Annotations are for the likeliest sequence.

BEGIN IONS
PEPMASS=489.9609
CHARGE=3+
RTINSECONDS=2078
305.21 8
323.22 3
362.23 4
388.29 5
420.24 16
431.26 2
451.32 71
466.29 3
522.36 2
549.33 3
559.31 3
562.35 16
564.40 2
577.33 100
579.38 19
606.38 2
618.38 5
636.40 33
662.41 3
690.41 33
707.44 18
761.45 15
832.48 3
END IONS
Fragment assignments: 451.32 y1 +K(tmtpro); 636.40 y3 +GQ; 707.44 y4 +A; 362.23 b1 +(tmtpro)-G; 577.33 b3 +SQ; 690.41 b4 +L; 761.45 b5 +A; 832.48 b6 +A; 562.35 y2-NH3; 431.26 b2-H2O; 559.31 b3-H2O; 549.33 a3; 662.41 a4; 305.21 tag ion
Shortlist:
#1 (tmtpro)-GSQLAAGQK(tmtpro) [0.90]
Elemental formula: C51[13C]14H112N14[15N]4O19 | Calculated mass: 1466.8702 Da | Matched intensity: 84% | Backbone bonds with an ion: 6 of 8 | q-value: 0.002 | Neutral mass: 1466.861 Da | Order not fixed by the main ion series: S2-Q3, G7-Q8

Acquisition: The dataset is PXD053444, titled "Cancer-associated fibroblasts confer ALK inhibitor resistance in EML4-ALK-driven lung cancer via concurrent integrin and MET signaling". Source species: Homo sapiens. Conditions of this sample: run type: fraction series; extract: whole proteome (no phospho-enrichment); tmt channels: vehicle (DMSO) or ALK inhibitor (AL1), monoculture or coculture with fibroblasts, 4 replicates each; fraction: 16. For digestion, trypsin was used. The mass spectrometer was Q Exactive.